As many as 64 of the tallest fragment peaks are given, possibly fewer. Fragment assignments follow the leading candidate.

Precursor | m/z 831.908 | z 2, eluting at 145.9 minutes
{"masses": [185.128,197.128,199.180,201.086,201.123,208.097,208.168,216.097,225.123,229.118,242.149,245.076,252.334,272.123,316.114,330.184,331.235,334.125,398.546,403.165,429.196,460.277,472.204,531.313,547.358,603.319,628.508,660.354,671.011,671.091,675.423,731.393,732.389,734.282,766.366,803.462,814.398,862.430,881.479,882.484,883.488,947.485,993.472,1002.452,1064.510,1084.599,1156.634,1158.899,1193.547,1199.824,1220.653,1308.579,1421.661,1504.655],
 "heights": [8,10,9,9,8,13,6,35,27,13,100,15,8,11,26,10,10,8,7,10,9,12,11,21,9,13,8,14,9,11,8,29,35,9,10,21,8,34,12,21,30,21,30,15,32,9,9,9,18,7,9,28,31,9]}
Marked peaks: 185.128 [internal AL], 201.086 [internal EA], 201.123 [internal ID-CO], 225.123 [b2-NH3], 229.118 [internal ID], 242.149 [b2], 245.076 [internal DE], 272.123 [internal AEA], 316.114 [internal DEA], 331.235 [y3], 334.125 [internal AMM], 403.165 [internal MAEA], 429.196 [internal IDEA], 460.277 [y4], 531.313 [y5], 660.354 [y6], 731.393 [y7], 766.366 [y14-H2O 2+], 862.430 [y8], 993.472 [y9], 1064.510 [y10], 1193.547 [y11], 1308.579 [y12], 1421.661 [y13]
Candidate sequences:
- LQIDEAMMAEAEALK [secure]
Matched intensity: 57%
Backbone bonds with an ion: 11 of 14
Observed mass: 1661.801 Da

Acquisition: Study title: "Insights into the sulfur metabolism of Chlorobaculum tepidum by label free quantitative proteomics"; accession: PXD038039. Organism of origin: Chlorobaculum tepidum TLS. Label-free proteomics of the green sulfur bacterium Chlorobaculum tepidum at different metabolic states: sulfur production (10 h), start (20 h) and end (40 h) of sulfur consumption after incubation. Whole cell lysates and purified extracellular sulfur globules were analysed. Sample details: material: whole cell lysate; time: 40 hours post incubation. Protein digestion was performed with trypsin. Fragmentation method: HCD.